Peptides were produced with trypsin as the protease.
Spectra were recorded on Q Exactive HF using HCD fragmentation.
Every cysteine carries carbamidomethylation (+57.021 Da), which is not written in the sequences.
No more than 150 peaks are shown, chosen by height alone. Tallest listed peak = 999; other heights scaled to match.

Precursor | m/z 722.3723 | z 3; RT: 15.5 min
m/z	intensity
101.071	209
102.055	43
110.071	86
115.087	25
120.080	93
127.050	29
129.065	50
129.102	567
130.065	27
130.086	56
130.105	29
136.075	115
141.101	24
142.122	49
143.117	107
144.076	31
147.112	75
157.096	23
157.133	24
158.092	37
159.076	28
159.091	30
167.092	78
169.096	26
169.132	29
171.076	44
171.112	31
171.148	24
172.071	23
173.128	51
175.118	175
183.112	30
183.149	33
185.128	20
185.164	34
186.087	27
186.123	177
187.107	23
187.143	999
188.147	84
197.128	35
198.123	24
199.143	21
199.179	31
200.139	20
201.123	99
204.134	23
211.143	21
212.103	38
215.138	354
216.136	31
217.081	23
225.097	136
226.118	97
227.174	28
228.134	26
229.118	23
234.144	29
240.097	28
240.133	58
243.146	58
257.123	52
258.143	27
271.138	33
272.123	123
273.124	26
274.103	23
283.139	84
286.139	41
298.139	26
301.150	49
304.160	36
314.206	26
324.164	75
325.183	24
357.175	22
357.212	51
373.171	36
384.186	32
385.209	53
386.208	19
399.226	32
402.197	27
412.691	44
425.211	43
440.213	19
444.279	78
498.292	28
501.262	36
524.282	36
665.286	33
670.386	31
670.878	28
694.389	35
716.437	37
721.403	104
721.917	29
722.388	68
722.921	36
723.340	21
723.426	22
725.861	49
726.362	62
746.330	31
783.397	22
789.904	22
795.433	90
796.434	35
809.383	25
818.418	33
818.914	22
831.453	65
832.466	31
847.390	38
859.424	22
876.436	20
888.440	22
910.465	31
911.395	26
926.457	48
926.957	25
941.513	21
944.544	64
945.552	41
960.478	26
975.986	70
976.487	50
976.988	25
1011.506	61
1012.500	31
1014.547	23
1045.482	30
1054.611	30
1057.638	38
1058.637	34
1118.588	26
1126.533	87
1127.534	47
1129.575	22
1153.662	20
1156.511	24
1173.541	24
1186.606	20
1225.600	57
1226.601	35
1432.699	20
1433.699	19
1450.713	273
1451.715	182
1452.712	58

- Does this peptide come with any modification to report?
  No.

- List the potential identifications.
  1. TIVTDGKPQVDTDTGLVSYR, confident

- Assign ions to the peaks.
  101.071	imm. Q
136.075	imm. Y
158.092	y_1-NH3
175.118	y_1
187.143	a_2
188.147	a_2 iso1
197.128	b_2-H2O
215.138	b_2
274.103	int(TDG)
301.150	int(DGK)
314.206	b_3
325.183	int(PQV)
357.212	int(GLVS)
373.171	int(VTDG)
402.197	int(TDGK)
425.211	y_3
440.213	int(PQVD)
524.282	y_4
694.389	y_6
725.861	y_13++
726.362	y_13++ iso1
789.904	y_14++
795.433	y_7
796.434	y_7 iso1
818.418	y_15++
818.914	y_15++ iso1
910.465	y_8
926.457	y_17++
926.957	y_17++ iso1
975.986	y_18++
976.487	y_18++ iso1
976.988	y_18++ iso2
1011.506	y_9
1012.500	y_9 iso1
1126.533	y_10
1127.534	y_10 iso1
1225.600	y_11
1226.601	y_11 iso1
1432.699	y_13-H2O
1433.699	y_13-H2O iso1
1450.713	y_13
1451.715	y_13 iso1
1452.712	y_13 iso2